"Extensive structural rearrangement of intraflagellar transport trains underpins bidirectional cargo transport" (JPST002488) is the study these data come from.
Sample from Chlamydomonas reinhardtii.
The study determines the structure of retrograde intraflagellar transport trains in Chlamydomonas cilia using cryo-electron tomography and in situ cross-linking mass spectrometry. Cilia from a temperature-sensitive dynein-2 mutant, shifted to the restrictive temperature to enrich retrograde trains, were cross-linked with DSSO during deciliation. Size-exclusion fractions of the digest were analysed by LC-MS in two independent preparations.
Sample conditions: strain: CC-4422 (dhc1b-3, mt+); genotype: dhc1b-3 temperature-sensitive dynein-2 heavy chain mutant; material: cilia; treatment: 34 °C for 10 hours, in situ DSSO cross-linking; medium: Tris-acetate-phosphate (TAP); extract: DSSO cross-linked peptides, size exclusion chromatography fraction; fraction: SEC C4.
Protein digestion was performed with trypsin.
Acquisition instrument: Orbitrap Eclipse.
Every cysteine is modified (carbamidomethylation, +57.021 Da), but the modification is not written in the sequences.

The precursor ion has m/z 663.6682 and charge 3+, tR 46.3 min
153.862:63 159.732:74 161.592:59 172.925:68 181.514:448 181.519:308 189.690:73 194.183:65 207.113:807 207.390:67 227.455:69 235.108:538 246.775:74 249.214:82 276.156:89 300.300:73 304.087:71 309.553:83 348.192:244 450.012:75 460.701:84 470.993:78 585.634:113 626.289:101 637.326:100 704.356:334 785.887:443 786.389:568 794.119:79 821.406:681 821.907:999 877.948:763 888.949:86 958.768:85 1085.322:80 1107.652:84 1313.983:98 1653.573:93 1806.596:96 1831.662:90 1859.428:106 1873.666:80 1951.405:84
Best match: SFLAYSCRPLQQYVEK, 90%
Modified residues: only the fixed ones
Monoisotopic mass: 1987.9826 Da
Precursor error: +0.1 ppm
Matched intensity: 64%
Bonds covered: 5 of 15
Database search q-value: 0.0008
Protein's organism: Chlamydomonas reinhardtii
Precursor neutral mass: 1987.983 Da
Order not shown by the fragments: S1-F2, S6-V14, E15-K16
Explained peaks:
- a2, 207.113
- b2, 235.108
- y2, 276.156
- b3, 348.192
- y14^3, 585.634
- y11^2, 704.356
- y12^2, 785.887
- y12^2 M+1, 786.389
- y13^2, 821.406
- y13^2 M+1, 821.907
- y14^2, 877.948